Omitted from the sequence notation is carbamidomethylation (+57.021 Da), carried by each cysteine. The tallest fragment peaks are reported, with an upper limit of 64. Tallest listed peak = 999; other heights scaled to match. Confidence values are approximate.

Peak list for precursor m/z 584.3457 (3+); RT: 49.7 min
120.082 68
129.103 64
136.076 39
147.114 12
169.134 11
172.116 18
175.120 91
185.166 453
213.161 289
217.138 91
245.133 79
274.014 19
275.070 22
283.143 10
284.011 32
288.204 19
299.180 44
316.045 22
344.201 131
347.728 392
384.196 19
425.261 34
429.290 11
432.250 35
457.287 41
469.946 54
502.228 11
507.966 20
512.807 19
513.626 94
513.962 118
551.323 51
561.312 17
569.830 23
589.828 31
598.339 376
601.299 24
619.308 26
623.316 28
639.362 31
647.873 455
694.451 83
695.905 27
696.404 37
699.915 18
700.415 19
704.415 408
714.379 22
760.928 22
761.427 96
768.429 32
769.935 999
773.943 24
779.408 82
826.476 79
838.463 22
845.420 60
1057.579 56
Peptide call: VIMLVGNKSDLRHLR - 99%
Modifications: none | Calculated mass: 1750.0036 Da | Matched intensity: 85% | Precursor neutral mass: 1750.015 Da | Order not fixed by the main ion series: K8-D10, L11-R12
Fragment annotation: y1 (175.12), a2 (185.17), b2 (213.16), internal IM-CO (217.14), internal IM (245.13), y2 (288.20), b3 (344.20), y5^2 (347.73), y3 (425.26), a4 (429.29), b4 (457.29), y12^3 (469.95), y8^2 (512.81), y13^3 (513.63), y13^3+i (513.96), y14^3 (551.32), y9-NH3^2 (561.31), y9^2 (569.83), y10-NH3^2 (589.83), y10^2 (598.34), y11-NH3^2 (639.36), y11^2 (647.87), y5 (694.45), y12-NH3^2 (695.91), y12-NH3^2+i (696.40), y12^2 (704.42), y13-H2O^2 (760.93), y13-NH3^2 (761.43), y13^2 (769.94), y14^2 (826.48), b10 (1057.58)

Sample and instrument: Sample: Homo sapiens. Ions fragmented via HCD.